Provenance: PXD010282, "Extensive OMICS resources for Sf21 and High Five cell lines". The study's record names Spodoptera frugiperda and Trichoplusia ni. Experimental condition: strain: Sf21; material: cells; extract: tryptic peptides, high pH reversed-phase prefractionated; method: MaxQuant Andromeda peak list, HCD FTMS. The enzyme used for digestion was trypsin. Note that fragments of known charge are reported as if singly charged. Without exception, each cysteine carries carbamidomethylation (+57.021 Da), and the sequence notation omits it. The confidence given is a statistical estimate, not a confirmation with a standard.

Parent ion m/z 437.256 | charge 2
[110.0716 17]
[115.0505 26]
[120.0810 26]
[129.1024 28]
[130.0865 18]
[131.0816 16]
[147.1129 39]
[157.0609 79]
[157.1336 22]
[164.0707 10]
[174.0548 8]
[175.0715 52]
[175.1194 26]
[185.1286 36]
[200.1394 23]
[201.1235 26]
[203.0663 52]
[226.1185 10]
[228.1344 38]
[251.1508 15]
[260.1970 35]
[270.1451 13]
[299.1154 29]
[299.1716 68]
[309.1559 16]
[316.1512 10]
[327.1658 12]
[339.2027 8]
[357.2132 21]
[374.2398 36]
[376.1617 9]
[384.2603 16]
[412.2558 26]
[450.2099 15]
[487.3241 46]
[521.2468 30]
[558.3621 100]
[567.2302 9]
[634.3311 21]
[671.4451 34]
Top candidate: SDIALNIK
Chance of being right: 0.99
Elemental formula: C38H68N10O13
Explained intensity: 50%
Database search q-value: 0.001
Precursor neutral mass: 872.497 Da
Residues the ladder does not order: S1-D2
Marked peaks: 147.1129 is y1, 260.1970 is y2, 374.2398 is y3, 487.3241 is y4, 558.3621 is y5, 671.4451 is y6, 203.0663 is b2, 316.1512 is b3, 129.1024 is y1-H2O, 130.0865 is y1-NH3, 357.2132 is y3-NH3, 175.0715 is a2, 299.1716 is internal-ALN, 412.2558 is internal-IALN